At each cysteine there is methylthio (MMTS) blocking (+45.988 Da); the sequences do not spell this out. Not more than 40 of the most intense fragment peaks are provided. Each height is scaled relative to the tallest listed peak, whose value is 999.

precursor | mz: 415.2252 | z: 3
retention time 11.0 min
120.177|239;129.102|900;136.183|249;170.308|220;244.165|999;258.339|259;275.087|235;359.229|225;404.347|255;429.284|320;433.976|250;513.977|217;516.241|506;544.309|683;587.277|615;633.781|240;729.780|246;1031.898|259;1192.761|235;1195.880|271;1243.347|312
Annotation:
y1-H2O+ 129.102
y2+ 244.165
y4+ 429.284
b5+ 516.241
y5+ 544.309
b6+ 587.277
Suggested sequence: KQSGDALDGKPK
Certainty: 90%
Mods: none | Elemental formula: C52H90N16O19 | Error: -2.4 ppm | Share of listed intensity explained: 52% | Bonds covered: 5 of 11 | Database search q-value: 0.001

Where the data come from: The sample was obtained from Marchantia polymorpha. The proteins underwent trypsin digestion. Fragment spectra were generated by HCD and measured on Orbitrap Exploris 480.